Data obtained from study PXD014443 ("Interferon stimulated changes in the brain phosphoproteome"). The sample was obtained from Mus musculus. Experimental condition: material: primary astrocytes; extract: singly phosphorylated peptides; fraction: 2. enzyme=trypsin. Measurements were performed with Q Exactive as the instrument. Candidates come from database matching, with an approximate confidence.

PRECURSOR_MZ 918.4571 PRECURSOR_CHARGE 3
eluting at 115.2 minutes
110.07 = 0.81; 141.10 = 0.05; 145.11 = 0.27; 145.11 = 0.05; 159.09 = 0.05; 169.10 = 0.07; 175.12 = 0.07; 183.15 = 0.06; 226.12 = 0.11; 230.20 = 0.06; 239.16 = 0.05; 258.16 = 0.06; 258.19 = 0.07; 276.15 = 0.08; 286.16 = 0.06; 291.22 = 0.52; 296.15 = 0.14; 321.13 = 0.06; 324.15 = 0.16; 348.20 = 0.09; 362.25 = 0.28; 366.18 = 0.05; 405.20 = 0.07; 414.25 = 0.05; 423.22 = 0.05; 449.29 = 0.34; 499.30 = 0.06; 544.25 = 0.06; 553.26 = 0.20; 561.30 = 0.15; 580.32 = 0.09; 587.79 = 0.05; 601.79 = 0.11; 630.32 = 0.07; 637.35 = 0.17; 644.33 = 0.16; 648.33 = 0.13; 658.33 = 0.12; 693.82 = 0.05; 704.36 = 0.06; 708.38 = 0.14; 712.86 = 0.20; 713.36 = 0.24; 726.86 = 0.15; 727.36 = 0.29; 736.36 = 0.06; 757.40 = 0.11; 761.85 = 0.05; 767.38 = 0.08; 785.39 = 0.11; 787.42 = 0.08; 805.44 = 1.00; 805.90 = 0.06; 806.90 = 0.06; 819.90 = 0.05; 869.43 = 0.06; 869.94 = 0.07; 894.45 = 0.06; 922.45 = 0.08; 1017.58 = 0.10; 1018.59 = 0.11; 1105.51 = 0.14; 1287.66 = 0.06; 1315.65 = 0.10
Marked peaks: imm. H (110.07), internal PA-CO (141.10), intact tag (145.11), imm. W (159.09), internal PA (169.10), internal PAG (226.12), a1 (230.20), internal WV-CO (258.16), b1 (258.19), internal WV (286.16), y1 (291.22), internal HW-CO (296.15), internal HW (324.15), internal PIH (348.20), y2 (362.25), b3-H2O (414.25), internal HWV (423.22), y3 (449.29), b10-H3PO4(2+) (553.26), b4 (561.30), y4 (580.32), b11-H3PO4(2+) (601.79), b5-H2O (630.32), y5 (637.35), b5 (648.33), b12-H3PO4(2+) (658.33), y6 (708.38), b13-H3PO4(2+) (726.86), a6 (757.40), b6-H2O (767.38), b6 (785.39), y7-H2O (787.42), y7 (805.44), b14-H3PO4(2+) (819.90), b15-H3PO4(2+) (869.43), b15-H3PO4(2+) isotope (869.94), a7 (894.45), b7 (922.45), y9 (1017.58), y9 isotope (1018.59), b10-H3PO4 (1105.51), b12-H3PO4 (1315.65)
Peptide: (itraq4)-LSSESHHGGS(ph)PIHWVLPAGMSAK(itraq4)
Assignment confidence: firm, 99%
Other possibilities: none
PTMs: an iTRAQ 4-plex tag on the N-terminus, phosphorylation on S10 and an iTRAQ 4-plex tag on K23
Calculated monoisotopic mass: 2752.3400 Da
Share of listed intensity explained: 78%
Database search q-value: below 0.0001
Protein's organism: Mus musculus
Observed mass: 2752.349 Da